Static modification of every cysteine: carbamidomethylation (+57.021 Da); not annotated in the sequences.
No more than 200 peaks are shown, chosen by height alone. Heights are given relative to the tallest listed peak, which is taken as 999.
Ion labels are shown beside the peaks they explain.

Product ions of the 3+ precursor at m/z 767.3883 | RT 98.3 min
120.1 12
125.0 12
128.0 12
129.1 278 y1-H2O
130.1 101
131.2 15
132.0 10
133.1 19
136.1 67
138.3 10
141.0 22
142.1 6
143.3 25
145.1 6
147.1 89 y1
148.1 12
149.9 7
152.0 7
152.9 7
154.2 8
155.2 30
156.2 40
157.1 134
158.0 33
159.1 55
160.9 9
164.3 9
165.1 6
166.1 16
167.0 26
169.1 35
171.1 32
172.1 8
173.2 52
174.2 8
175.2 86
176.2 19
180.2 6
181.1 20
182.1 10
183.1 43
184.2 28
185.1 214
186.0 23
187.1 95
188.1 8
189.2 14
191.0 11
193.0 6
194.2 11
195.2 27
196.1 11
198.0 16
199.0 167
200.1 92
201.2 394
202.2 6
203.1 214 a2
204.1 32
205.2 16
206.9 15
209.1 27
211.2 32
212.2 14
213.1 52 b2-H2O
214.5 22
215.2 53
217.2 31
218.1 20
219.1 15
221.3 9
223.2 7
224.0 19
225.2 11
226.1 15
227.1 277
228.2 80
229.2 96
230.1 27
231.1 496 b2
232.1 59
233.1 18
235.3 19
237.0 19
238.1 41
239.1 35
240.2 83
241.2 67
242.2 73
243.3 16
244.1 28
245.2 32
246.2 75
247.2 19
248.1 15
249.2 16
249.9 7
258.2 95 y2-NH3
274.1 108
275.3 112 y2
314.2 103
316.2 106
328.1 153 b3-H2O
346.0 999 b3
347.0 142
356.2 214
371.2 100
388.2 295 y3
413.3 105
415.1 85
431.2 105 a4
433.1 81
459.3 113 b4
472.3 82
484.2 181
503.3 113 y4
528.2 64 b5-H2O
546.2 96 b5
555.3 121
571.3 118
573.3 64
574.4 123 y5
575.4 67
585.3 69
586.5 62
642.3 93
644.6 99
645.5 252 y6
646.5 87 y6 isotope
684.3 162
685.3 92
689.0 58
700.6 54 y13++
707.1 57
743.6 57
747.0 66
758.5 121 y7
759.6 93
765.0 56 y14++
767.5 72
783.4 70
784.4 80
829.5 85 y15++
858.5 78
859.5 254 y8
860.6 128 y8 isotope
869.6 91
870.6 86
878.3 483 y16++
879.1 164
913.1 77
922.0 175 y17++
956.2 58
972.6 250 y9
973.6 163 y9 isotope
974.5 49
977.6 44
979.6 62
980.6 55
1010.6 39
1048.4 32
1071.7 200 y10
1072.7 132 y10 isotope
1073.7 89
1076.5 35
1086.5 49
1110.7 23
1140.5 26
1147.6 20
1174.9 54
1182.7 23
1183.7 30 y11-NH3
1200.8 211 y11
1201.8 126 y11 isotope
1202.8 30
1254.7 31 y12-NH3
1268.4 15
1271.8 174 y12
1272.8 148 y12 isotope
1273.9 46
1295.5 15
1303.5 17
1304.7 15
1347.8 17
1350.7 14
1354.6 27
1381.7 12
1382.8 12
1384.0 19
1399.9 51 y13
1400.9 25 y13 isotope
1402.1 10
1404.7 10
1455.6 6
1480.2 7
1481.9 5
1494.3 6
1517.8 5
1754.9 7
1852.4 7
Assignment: DDDLSPEEQAEVLTLAADLKK - 99%
Modifications: none; Theoretical neutral mass: 2299.1431 Da; Share of listed intensity explained: 46%; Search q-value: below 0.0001; Protein match: Ornithine carbamoyltransferase (argF, A0QYS8); Location: 8-28; Species: Mycolicibacterium smegmatis

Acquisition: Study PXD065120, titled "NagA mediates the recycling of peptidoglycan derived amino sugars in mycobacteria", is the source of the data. Origin (species): Mycolicibacterium smegmatis. The sample: material: whole cells; medium: Middlebrook 7H9; time: mid-exponential phase (OD600 0.8); genotype: wild type. For digestion, trypsin was used. Note that the instrument was Orbitrap Fusion. Fragment tolerance: 0.5 m/z.